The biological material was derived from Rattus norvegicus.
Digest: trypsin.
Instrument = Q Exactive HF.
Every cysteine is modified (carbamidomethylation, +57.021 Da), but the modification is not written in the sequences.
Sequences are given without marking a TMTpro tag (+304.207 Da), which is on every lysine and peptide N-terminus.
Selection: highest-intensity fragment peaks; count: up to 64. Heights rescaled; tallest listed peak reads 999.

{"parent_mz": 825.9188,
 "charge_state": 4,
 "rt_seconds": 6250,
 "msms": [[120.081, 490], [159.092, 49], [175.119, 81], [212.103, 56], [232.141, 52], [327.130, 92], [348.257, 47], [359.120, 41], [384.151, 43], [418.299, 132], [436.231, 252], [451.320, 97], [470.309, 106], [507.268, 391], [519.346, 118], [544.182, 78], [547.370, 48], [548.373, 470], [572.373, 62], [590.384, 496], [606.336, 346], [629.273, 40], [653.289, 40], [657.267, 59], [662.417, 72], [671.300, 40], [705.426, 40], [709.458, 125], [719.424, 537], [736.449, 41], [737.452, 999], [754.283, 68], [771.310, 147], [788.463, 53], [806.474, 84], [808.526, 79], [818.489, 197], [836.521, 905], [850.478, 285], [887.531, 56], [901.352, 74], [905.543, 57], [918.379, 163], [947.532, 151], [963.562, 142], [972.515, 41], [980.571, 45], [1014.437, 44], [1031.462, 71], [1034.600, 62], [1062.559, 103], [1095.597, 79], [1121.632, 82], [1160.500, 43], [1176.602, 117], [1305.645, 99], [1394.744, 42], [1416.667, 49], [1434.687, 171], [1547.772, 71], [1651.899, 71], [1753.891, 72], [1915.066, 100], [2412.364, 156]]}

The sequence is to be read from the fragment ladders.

Precursor m/z = 825.9188, charge = 4+, neutral mass = 3299.646 Da.

y series from the C-terminal end, starting value H2O + H+ (19.018):
y1 175.119: +156.101 = R
y2 232.141: +57.022 = G
y4 436.231: +204.090 = a gap (could be F + G, in either order)
y5 507.268: +71.037 = A
y6 606.336: +99.068 = V
y7 719.424: +113.088 = L/I
y8 818.489: +99.065 = V
y9 947.532: +129.043 = E
y10 1062.559: +115.027 = D
y11 1176.602: +114.043 = N
y12 1305.645: +129.043 = E
y13 1434.687: +129.042 = E
y14 1547.772: +113.085 = L/I
What is left from the last y ion to MH+: 1752.88 = residues not identified by this step

b series, read from the N-terminus, beginning at a proton (1.007):
b1 418.299: +417.292 = L/I with the terminal +304.21
b2 519.346: +101.047 = T
b3 590.384: +71.038 = A
b4 737.452: +147.068 = F
b5 836.521: +99.069 = V
b? 1753.891: +917.370 = residues not identified by this step

Result: LTAFV(917.370 Da)LEENDEVLVA(204.090 Da)GR, incomplete where a mass is shown. Mass does not tell L from I, so L stands for either.

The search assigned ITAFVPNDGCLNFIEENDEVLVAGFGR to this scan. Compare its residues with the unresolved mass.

- PNDGC(cam)LNF: calculated 917.370, observed 917.370
- GF: calculated 204.090, observed 204.090
Whole peptide: calculated 3299.646 Da, measured 3299.646.

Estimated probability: 0.99
Matched peaks: 175.119 -> y1; 232.141 -> y2; 436.231 -> y4; 507.268 -> y5; 606.336 -> y6; 719.424 -> y7; 818.489 -> y8; 947.532 -> y9; 1062.559 -> y10; 1176.602 -> y11; 1305.645 -> y12; 1434.687 -> y13; 1547.772 -> y14; 418.299 -> b1; 519.346 -> b2; 590.384 -> b3; 737.452 -> b4; 836.521 -> b5; 1753.891 -> b13; 1416.667 -> y13-H2O; 572.373 -> b3-H2O; 709.458 -> a4; 808.526 -> a5; 212.103 -> int(PN); 327.130 -> int(PND); 359.120 -> int(END); 384.151 -> int(PNDG); 544.182 -> int(PNDGC); 657.267 -> int(PNDGCL); 120.081 -> F immonium